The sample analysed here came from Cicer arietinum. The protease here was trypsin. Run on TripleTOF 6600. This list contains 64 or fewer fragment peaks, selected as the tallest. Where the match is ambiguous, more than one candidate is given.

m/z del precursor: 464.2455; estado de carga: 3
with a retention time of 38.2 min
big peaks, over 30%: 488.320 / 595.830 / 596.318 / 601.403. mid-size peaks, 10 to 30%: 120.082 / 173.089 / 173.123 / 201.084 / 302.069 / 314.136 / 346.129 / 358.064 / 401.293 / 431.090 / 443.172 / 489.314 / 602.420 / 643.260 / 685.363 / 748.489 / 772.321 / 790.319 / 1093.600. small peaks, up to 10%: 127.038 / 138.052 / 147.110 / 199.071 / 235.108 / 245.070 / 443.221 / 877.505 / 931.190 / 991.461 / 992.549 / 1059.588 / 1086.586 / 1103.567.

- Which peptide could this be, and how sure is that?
  AEPTDEFLSLLR
Probability: 0.99

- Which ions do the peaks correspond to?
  {"120.082": "imm F", "173.089": "a2", "201.084": "b2", "314.136": "PTD internal", "401.293": "y3", "488.320": "y4", "595.830": "y10(2+)", "601.403": "y5", "643.260": "b6", "772.321": "b7-H2O", "790.319": "b7", "877.505": "y7", "992.549": "y8", "1093.600": "y9"}

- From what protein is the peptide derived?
  Annexin (LOC101505987, A0A1S2Z701), residues 222 to 233.

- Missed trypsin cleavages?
  There are none.

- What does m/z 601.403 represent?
  It is y5 at m/z 601.403: the last 5 residues (LSLLR), charge 1+.